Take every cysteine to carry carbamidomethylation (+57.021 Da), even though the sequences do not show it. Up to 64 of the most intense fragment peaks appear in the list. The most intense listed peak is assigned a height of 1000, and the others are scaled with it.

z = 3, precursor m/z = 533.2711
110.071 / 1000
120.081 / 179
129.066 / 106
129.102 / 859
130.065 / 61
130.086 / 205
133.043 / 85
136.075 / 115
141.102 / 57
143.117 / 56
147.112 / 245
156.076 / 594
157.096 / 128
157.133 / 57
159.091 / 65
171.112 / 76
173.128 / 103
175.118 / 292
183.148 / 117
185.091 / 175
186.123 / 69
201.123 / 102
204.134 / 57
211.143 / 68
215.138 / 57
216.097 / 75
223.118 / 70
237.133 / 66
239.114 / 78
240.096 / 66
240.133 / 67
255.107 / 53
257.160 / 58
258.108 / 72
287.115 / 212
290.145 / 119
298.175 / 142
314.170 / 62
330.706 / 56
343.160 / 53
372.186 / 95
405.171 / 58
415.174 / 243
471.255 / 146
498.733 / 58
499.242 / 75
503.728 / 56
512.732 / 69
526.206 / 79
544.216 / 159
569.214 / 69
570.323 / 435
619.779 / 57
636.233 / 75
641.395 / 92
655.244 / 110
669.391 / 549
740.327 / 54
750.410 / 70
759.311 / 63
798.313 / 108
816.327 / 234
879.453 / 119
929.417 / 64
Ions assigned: y(1) +H (156.076) | y(2) +M (287.115) | y(4) +GA (415.174) | y(5) +E (544.216) | y(7) +SQ (759.311) | y(8) +G (816.327) | y(9) +L (929.417) | b(2) +KQ (257.160) | b(3) +D (372.186) | b(4) +V (471.255) | b(5) +V (570.323) | b(6) +V (669.391) | y(5)-H2O (526.206) | y(6)-NH3 (655.244) | y(8)-H2O (798.313) | b(2)-NH3 (240.133) | b(2)-H2O²⁺ (120.081) | a(6) (641.395) | internal GA (129.066) | internal LG-CO (143.117) | internal LG (171.112) | internal SQ (216.097) | internal QE-H2O (240.096) | internal QE (258.108) | internal DVV (314.170) | internal QDV (343.160) | imm H (110.071)
Interpretation: KQDVVVLGSQEGAMH
Confidence: tentative
Competing matches: KQDVVVIGSQEGAMH, tentative
I/L variants: identical fragment masses.
Measured neutral mass: 1596.791 Da

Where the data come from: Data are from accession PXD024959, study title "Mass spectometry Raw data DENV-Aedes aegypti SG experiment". The study's record names Aedes aegypti and Dengue virus. The protease used was trypsin.